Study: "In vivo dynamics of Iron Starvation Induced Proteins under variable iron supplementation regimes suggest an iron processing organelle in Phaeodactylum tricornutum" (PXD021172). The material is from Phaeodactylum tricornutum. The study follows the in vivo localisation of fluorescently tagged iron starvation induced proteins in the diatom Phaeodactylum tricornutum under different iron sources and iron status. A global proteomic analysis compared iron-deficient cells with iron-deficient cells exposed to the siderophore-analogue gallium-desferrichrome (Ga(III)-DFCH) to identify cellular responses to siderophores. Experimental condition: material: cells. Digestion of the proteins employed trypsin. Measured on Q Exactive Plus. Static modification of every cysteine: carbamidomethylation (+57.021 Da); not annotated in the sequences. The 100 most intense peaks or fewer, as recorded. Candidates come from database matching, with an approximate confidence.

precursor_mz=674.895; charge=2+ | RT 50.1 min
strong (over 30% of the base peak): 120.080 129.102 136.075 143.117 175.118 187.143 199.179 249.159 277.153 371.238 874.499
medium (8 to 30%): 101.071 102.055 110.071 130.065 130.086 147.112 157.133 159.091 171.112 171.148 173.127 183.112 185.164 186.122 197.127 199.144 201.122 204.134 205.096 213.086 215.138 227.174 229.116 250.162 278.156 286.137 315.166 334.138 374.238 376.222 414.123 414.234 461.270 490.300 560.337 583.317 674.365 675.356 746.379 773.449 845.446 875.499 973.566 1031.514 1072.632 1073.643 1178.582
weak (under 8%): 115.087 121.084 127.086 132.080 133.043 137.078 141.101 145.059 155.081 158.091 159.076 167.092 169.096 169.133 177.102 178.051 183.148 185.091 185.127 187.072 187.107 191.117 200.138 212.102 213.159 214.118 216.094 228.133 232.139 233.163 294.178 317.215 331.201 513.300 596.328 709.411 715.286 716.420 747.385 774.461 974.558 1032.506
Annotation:
- 147.11: y(1)+ +K
- 204.13: y(2)+ +G
- 317.22: y(3)+ +L
- 374.24: y(4)+ +G
- 461.27: y(5)+ +S
- 560.34: y(6)+ +V
- 716.42: y(8)+ +GV
- 773.45: y(9)+ +G
- 874.50: y(10)+ +T
- 973.57: y(11)+ +V
- 1072.63: y(12)+ +V
- 277.15: b(2)+ +YI
- 376.22: b(3)+ +V
- 129.10: y(1)-H2O+
- 130.09: y(1)-NH3+
- 186.12: y(2)-H2O+
- 187.11: y(2)-NH3+
- 249.16: a(2)+
- 214.12: int(GGV)
- 228.13: int(GLG)
- 315.17: int(VTGG)
- 136.08: imm. Y
- 137.08: imm. Y isotope
- 250.16: a(2)+ isotope
- 278.16: b(2)+ isotope
- 875.50: y(10)+ isotope
- 1073.64: y(12)+ isotope
Match: YIVVTGGVVSGLGK
Match confidence: high
Molecular formula: C62H105N15O18 | Theoretical neutral mass: 1347.7762 Da | Explained intensity: 41% | Protein match: CTP synthase (glutamine hydrolyzing) (PTTT1_LOCUS34962, A0A8J9S9G7) | Residues: 3-16 | Precursor neutral mass: 1347.775 Da | Order taken from the database: Y1-I2, G7-V8